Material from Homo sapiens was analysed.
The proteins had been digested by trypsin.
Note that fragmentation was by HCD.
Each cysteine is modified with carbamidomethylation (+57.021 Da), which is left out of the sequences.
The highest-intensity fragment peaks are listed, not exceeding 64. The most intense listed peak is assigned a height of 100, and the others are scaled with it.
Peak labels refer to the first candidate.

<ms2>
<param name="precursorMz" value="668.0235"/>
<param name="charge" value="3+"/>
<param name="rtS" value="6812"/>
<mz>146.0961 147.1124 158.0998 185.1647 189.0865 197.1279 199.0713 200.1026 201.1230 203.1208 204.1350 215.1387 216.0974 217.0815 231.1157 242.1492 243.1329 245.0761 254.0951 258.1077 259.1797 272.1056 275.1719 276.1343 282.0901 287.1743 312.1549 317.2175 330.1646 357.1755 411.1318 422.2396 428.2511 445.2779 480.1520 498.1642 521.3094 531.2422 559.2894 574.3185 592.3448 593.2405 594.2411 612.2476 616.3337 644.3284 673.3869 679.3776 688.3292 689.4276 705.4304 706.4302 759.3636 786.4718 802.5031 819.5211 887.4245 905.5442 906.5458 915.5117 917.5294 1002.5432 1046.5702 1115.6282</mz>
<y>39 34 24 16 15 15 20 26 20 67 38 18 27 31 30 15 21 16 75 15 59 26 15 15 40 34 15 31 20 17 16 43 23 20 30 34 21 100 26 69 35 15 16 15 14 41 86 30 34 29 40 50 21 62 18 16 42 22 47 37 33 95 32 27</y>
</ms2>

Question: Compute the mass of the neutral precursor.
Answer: The expression (m/z − 1.00728) × 3 evaluates to 2001.049 Da.

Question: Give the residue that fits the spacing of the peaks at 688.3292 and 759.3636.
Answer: A difference of 71.0344 is observed; it matches alanine (A), residue mass 71.0371.

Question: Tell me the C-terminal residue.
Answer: K, that is, lysine.

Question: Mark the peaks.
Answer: y1 = 147.1124, y2 = 204.1350, y3 = 317.2175, y4 = 445.2779, y5 = 574.3185, y6 = 673.3869, y7 = 786.4718, y8 = 915.5117, y9 = 1002.5432, y10 = 1115.6282, b2 = 231.1157, b5 = 559.2894, b6 = 688.3292, b7 = 759.3636, b8 = 887.4245, y4-NH3 = 428.2511, a2 = 203.1208, int(ISE-H2O) = 312.1549, int(ISE) = 330.1646, int(VEQ) = 357.1755

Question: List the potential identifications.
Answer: MVSQLEAQISELVEQLGK, 99%

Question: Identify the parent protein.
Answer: Coiled-coil domain-containing protein 170 (CCDC170, Q8IYT3), residues 365 to 382.

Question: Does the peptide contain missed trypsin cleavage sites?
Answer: It has none.

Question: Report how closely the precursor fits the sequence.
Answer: The error is +1.7 ppm relative to the theoretical m/z of 668.0224.

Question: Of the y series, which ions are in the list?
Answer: y1, y2, y3, y4, y5, y6, y7, y8, y9 and y10.